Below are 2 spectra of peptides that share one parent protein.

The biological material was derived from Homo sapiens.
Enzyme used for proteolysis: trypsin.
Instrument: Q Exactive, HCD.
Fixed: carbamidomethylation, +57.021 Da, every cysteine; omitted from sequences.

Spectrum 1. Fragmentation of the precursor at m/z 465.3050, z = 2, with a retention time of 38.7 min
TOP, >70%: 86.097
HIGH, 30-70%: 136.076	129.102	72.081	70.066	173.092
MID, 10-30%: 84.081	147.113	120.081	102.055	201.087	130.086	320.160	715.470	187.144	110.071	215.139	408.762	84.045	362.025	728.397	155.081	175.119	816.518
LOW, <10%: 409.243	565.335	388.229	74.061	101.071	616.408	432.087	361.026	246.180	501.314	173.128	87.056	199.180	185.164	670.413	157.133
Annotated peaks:
72.081 imm(V)
74.061 imm(T)
84.045 imm(E-H2O)
84.081 imm(K-NH3)
86.097 imm(L/I)
102.055 imm(E)
129.102 y_1-H2O
130.086 y_1-NH3
147.113 y_1
187.144 a_2
215.139 b_2
408.762 y_7^2
616.408 y_5
670.413 b_6
715.470 y_6
816.518 y_7
Best hit: ITVKEVLK 99%

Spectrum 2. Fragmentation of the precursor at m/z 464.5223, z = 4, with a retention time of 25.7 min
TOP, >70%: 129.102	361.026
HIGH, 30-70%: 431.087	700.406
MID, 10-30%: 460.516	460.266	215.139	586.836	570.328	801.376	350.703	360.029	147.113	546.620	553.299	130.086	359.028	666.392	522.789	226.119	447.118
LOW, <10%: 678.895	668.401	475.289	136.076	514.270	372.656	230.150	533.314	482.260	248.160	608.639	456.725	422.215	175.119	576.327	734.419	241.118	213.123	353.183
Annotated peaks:
129.102 y_1-H2O
130.086 y_1-NH3
147.113 y_1
230.150 a_2
241.118 b_2-NH3
248.160 y_2
350.703 y_6^2
460.266 precursor-NH3^4
460.516 precursor-NH3^4 isotope
475.289 y_4
482.260 b_4-NH3
514.270 y_9-NH3^2
522.789 y_9^2
533.314 y_14^3
553.299 b_5-NH3
570.328 b_5
576.327 y_15^3
586.836 y_10^2
678.895 y_12^2
700.406 y_6
734.419 y_13-NH3^2
Best hit: KEIQALKDTKPQVQTK 99%

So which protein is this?
Periplakin (PPL, O60437).